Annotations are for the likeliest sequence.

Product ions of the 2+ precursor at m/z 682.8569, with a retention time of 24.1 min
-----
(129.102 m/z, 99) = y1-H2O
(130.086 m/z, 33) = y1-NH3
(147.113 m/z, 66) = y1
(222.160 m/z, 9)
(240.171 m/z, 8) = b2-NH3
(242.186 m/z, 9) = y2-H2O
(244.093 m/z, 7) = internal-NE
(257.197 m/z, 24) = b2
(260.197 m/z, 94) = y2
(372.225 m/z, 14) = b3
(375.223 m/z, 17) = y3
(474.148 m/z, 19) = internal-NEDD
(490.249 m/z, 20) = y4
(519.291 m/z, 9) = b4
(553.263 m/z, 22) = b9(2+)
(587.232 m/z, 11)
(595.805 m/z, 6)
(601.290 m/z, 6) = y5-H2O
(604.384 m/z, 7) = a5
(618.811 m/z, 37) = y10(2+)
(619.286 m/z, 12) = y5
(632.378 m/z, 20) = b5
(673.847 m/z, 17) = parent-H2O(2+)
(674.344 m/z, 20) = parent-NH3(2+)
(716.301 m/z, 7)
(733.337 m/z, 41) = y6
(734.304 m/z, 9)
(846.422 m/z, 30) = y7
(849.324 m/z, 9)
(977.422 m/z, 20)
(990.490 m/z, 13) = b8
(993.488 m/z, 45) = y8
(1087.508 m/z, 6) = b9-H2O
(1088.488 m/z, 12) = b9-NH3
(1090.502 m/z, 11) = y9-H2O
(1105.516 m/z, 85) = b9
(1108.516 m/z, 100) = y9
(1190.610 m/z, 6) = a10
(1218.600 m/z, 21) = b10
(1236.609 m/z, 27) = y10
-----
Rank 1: KKDFINEDDIK
Confidence: 99%
Lower-ranked matches: -
PTMs: none
Chemical formula: C60H97N15O21
Cleavages seen: 10 of 10
Residues the ladder does not order: none

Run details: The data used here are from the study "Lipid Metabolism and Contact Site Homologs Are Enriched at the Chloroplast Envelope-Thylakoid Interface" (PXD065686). Sampled organism(s): Lathyrus oleraceus. Conditions of this sample: material: chloroplast membrane fraction; extract: sucrose gradient membrane fraction, in-gel tryptic digest. Protease for the digest: trypsin. The mass spectrometer was Orbitrap Eclipse.